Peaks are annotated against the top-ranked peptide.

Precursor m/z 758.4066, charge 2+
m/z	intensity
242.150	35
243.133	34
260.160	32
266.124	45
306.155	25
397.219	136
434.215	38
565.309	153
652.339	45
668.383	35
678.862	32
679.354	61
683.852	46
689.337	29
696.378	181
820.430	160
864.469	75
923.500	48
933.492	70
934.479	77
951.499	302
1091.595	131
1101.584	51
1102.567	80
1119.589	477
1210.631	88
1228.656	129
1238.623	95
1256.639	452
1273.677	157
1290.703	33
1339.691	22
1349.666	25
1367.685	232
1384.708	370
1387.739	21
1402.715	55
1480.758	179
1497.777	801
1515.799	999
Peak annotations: y2 +QL at 260.16, y3 +H at 397.22, y5 +PA at 565.31, y6 +S at 652.34, y8 +PA at 820.43, y13 at 1387.74, b6 at 696.38, b8 +PA at 864.47, b9 +S at 951.50, b11 +PA at 1119.59, b12 +H at 1256.64, b13 +Q at 1384.71, y2-H2O at 242.15, y2-NH3 at 243.13, b6-NH3 at 679.35, b9-H2O at 933.49, b9-NH3 at 934.48, b11-H2O at 1101.58, b11-NH3 at 1102.57, b13-NH3 at 1367.69, b13-H2O++ at 683.85, a6 at 668.38, a9 at 923.50, a11 at 1091.60, a12 at 1228.66, parent at 1515.80, internal-HQ at 266.12, internal-PAH at 306.16, internal-PAHQ at 434.22
Candidates, best first:
#1 QPRNSLPASPAHQL - 99%
PTMs: none; Formula: C65H106N22O20; Calculated monoisotopic mass: 1514.7954 Da; Precursor error: +2.2 ppm; Backbone bonds with an ion: 7 of 13; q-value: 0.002; Protein match: Histone-lysine N-methyltransferase, H3 lysine-79 specific (DOT1L, Q8TEK3); Location: 993-1006

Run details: Sample source (organism): Homo sapiens. The sample: strain: C1R.B*07:02; material: B-lymphoblastoid cells; genotype: transfected with HLA-B*07:02; treatment: uninfected; extract: HLA class I peptides immunopurified with W6/32 antibody; fraction: pool 2. Digestion enzyme: none used. Instrument = Q Exactive.